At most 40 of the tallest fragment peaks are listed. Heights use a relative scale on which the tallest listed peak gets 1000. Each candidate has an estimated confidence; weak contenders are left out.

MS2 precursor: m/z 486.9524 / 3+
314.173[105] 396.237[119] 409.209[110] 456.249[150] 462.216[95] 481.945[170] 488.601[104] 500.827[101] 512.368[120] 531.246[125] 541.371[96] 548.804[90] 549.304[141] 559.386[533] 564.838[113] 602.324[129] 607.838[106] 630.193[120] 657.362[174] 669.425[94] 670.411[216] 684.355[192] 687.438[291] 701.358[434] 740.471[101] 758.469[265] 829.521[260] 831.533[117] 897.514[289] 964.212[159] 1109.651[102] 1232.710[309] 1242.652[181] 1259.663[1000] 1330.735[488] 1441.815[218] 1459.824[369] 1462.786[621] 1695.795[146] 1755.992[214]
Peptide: KAMEAVAAQGKVKK [0.90]
Mods: none
Formula: C63H115N19O18S
Precursor error: -2.4 ppm
Matched intensity: 35%
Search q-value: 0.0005
Protein match: Phosphoglycerate mutase 1 (Pgam1, Q9DBJ1)
Position in protein: 241-254
Order not fixed by the main ion series: A2-M3, E4-A5, G10-K14
Peak identities:
mz,ion
531.246,b5
559.386,y5
564.838,y11(2+)
657.362,y13-NH3(2+)
670.411,y6-NH3
687.438,y6
701.358,b7
758.469,y7
829.521,y8
1242.652,y12-NH3
1330.735,y13

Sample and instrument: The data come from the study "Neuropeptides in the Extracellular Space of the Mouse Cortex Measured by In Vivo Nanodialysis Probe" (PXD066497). The sample material stems from Mus musculus. Prep note: protease digestion skipped. The instrument in this experiment was timsTOF Pro.